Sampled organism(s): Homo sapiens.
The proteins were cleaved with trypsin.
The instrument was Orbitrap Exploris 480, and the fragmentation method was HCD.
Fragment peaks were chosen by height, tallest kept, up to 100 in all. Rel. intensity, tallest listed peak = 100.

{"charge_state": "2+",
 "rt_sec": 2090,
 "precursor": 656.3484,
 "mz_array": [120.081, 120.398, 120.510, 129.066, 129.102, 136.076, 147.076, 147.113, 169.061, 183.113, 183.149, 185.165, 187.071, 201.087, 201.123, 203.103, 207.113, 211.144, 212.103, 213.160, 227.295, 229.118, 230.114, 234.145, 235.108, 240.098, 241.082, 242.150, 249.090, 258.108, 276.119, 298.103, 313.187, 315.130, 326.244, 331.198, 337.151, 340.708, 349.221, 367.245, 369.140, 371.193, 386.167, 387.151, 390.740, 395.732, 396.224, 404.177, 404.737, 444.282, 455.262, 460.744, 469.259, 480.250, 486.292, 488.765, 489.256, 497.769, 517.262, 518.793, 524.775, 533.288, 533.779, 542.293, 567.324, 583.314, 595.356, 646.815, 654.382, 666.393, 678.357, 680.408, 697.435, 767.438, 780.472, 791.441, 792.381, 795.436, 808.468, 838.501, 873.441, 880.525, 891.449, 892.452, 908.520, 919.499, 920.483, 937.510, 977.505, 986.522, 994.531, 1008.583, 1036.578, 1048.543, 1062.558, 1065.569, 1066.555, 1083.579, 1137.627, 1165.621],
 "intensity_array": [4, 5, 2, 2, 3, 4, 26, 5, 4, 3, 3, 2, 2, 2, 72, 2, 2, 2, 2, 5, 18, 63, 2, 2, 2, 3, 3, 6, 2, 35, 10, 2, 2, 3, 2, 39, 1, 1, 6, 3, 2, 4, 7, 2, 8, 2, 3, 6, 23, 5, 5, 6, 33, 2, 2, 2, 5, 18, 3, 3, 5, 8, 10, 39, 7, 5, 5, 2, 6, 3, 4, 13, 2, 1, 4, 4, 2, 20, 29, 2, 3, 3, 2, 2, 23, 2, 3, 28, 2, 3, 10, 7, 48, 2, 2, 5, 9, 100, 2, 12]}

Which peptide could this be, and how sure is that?
  VEPLRAELQEGA	99%

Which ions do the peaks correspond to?
y10 at 1083.579, a2 at 201.123, b2 at 229.118, b9 at 1036.578, y10 2+ at 542.293, y3-H2O at 258.108, y2 at 147.076, b8 at 908.520, b7 at 795.436, internal PLRAEL at 680.408, b10 at 1165.621, y10-NH3 2+ at 533.779, y3 at 276.119, y10-NH3 at 1066.555, y10-H2O 2+ at 533.288, y4-H2O at 386.167, internal PLRAE at 567.324, a9 at 1008.583, internal LQ at 242.150, y4 at 404.177, y10-H2O at 1065.569, b10 2+ at 583.314, b5 at 595.356, internal EG-H2O at 169.061, internal ELQ at 371.193, b9 2+ at 518.793, y8 at 873.441, internal QEG at 315.130, a8 at 880.525, y5 at 517.262, internal PL-CO at 183.149, y9 at 986.522, internal PLR at 367.245, b6 at 666.393, internal PL at 211.144, y4-NH3 at 387.151, a10 at 1137.627, internal EG at 187.071, y2-H2O at 129.066, internal AE at 201.087, a7 at 767.438

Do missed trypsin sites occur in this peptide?
After R5; 1 in total.